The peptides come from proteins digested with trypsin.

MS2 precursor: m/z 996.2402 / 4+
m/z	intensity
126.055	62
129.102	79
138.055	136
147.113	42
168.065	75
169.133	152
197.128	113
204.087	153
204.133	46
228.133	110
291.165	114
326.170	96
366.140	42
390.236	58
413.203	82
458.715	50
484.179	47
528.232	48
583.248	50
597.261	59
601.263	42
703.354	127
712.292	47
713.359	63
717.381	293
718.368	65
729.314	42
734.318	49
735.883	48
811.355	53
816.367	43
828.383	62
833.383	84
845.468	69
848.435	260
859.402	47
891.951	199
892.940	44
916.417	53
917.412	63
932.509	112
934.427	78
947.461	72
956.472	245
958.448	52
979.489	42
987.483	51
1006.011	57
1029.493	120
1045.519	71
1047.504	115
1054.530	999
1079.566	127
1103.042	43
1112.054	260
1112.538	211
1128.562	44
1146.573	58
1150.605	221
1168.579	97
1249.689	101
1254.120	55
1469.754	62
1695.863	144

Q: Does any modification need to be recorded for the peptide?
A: Yes, specifically oxidation on M7.

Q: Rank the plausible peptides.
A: SSIGQNM(ox)VTIVQSNGNLDPVESPEGYVAFSKPTEVSGK [99%]

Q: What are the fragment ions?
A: 129.102 y_1-H2O, 147.113 y_1, 169.133 internal-PV-CO, 197.128 internal-PV, 204.133 y_2, 228.133 internal-VQ, 291.165 y_3, 326.170 internal-LDP, 390.236 y_4, 413.203 internal-PVES, 703.354 y_20 3+, 717.381 y_7, 734.318 b_7, 816.367 b_8-NH3, 833.383 b_8, 845.468 y_8, 848.435 y_16 2+, 891.951 y_17 2+, 916.417 b_9-H2O, 917.412 b_9-NH3, 932.509 y_9, 934.427 b_9, 947.461 y_18-H2O 2+, 956.472 y_18 2+, 1006.011 y_19 2+, 1029.493 b_10-H2O, 1045.519 y_20-H2O 2+, 1047.504 b_10, 1054.530 y_20 2+, 1079.566 y_10, 1103.042 y_21-H2O 2+, 1112.054 y_21 2+, 1128.562 b_11-H2O, 1146.573 b_11, 1150.605 y_11, 1168.579 y_22 2+, 1249.689 y_12, 1254.120 y_24 2+, 1469.754 y_14, 1695.863 y_16

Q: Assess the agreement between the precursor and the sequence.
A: The computed m/z is 996.2401; the error is therefore +0.1 ppm.

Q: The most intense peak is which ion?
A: m/z 1054.530: y_20 2+, the last 20 residues (PVESPEGYVAFSKPTEVSGK), charge 2+.